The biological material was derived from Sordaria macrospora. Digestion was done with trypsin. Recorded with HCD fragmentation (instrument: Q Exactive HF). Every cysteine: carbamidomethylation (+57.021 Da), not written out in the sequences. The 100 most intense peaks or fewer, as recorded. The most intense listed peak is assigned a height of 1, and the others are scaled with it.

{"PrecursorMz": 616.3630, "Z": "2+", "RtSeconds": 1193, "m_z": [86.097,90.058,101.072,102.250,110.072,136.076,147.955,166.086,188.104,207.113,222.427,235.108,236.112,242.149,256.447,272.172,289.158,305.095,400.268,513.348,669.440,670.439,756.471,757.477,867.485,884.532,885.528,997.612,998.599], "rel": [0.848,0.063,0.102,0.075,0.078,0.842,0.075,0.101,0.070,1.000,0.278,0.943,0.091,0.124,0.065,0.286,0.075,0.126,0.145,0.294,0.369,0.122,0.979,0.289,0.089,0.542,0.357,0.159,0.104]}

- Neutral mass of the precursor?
  1230.711 Da, i.e. (m/z − 1.00728) × 2.

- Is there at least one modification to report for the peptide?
  The answer is no.

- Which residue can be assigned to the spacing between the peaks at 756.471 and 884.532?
  The gap is 128.061, which matches glutamine (Q), residue mass 128.059.

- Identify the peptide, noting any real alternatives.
  1. AYIQSGVIKPR: 99%

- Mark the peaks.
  {"207.113": "a2", "756.471": "y7", "235.108": "b2", "86.097": "immonium L/I", "136.076": "immonium Y", "884.532": "y8", "669.440": "y6", "885.528": "y8 M+1", "513.348": "y4", "757.477": "y7 M+1", "272.172": "y2", "997.612": "y9", "400.268": "y3", "242.149": "internal-IQ", "670.439": "y6 M+1", "101.072": "immonium Q", "236.112": "b2 M+1"}

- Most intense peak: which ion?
  The annotation at m/z 207.113 is a2, which stands for the first 2 residues (AY), charge 1+, minus CO.

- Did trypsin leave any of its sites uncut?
  It has none.